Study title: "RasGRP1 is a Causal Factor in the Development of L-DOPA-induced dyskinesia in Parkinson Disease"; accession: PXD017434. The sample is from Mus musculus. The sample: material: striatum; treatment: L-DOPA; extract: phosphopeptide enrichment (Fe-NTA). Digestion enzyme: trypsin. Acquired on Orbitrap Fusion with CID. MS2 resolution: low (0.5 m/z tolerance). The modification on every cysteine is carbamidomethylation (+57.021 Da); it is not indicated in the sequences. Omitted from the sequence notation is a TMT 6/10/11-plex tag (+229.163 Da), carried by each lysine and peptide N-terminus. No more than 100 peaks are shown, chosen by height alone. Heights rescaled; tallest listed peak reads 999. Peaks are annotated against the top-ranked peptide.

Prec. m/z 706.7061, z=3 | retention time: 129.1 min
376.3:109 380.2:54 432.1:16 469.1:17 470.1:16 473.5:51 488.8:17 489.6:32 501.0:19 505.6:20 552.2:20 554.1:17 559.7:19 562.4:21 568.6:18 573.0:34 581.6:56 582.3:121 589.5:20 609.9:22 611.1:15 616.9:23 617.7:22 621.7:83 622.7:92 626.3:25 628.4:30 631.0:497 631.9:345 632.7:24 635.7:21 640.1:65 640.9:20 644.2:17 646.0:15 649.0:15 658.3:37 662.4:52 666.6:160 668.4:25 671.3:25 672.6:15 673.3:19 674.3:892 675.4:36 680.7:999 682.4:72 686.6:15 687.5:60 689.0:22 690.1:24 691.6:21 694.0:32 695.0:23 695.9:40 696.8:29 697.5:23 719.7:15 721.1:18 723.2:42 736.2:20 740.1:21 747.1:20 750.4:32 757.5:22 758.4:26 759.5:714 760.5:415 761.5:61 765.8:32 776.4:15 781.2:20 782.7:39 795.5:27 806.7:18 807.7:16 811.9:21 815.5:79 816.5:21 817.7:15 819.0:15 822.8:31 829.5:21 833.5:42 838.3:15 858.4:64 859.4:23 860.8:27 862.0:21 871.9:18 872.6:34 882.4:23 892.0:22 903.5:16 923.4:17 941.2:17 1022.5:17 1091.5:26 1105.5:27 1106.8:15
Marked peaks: 674.3 = precursor-H3PO4+++, 758.4 = b3
Peptide matches:
- NGKTGLFPGS(+79.97)FVENI | 80%
- NGKT(+79.97)GLFPGSFVENI | 10%
Too few site-determining ions to place the modification firmly.
Protein: E3 ubiquitin-protein ligase SH3RF1 (Sh3rf1, Q69ZI1); Protein positions: 878-892